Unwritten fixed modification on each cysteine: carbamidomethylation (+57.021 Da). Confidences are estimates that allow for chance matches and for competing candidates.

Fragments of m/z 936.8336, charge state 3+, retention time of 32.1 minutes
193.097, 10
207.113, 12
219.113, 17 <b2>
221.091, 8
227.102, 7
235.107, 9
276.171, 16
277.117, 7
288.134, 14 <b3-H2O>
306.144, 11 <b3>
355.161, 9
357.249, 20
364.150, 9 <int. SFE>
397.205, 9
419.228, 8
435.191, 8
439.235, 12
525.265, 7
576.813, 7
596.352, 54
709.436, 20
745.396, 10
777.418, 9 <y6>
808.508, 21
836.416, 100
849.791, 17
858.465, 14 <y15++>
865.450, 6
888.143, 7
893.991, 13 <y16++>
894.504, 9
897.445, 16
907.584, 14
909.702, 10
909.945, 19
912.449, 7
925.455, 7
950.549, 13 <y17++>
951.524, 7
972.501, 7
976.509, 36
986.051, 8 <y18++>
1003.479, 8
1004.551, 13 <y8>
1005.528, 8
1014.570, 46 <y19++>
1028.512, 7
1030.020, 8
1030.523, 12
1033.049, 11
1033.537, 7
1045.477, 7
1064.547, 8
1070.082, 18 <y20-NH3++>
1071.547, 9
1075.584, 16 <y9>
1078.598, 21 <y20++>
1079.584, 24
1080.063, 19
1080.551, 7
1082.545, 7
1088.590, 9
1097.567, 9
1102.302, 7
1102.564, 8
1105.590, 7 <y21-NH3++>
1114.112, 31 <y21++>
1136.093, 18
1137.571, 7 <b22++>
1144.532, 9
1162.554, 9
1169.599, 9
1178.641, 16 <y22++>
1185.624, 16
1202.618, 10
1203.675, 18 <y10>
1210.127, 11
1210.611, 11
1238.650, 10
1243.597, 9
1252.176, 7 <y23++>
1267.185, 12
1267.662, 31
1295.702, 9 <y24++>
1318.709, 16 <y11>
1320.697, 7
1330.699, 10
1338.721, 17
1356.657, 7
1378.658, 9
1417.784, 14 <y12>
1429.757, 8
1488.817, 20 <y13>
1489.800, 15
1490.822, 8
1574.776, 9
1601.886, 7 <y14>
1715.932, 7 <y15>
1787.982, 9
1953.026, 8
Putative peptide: FASFEAQGALANIAVDKANLEIMTKR
Probability: 0.99
Formula: C124H202N34O38S
Precursor mass error: +5.3 ppm
Protein match: HLA class II histocompatibility antigen, DR alpha chain (HLA-DRA, P01903)
Protein's organism: Homo sapiens
Stretches of unproven order: F1-A2, N19-L20, E21-I22, M23-R26

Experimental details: Species: Homo sapiens. Experimental condition: material: extracellular vesicles from monocyte-derived macrophages. Digestion protease: trypsin. The peptide ions were fragmented by HCD.